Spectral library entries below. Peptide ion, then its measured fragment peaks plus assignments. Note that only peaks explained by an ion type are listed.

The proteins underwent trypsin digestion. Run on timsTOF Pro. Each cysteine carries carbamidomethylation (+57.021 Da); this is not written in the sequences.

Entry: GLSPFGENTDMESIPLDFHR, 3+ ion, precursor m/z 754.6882
211.141 2 int IP
431.193 2 int PFGE
459.246 5 y3
574.269 9 y4
646.280 2 int PFGENT
687.357 6 y5
767.379 3 y6-NH3
784.406 100 y6
897.489 2 y7
984.524 6 y8
1244.599 1 y10
1760.789 3 y15
1889.839 1 y16-H2O
1986.903 2 y17-H2O
2004.905 15 y17
2073.932 2 y18-H2O
2091.963 3 y18
Confidence: very strong, 99%

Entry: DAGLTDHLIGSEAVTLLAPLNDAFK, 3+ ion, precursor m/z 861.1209
438.229 1 y8++
480.241 3 y4
511.246 4 int PLNDA
594.286 2 y5
690.340 15 b14++
707.367 3 y6
740.866 26 b15++
804.422 100 y7
844.944 4 b17-H2O++
855.116 3 precursor-H2O+++
875.459 56 y8
936.479 13 b9
988.541 39 y9
1080.525 3 b11
1101.627 10 y10
1191.562 5 b12-H2O
1202.675 9 y11
1209.570 11 b12
1252.614 3 a13
1262.596 3 b13-H2O
1280.609 40 b13
1452.726 4 a15
1462.715 69 b15-H2O
1480.723 52 b15
1575.797 47 b16-H2O
1593.812 15 b16
1678.892 3 a17
1706.893 10 b17
1759.920 3 b18-H2O
1777.925 8 b18
Confidence: very strong, 99%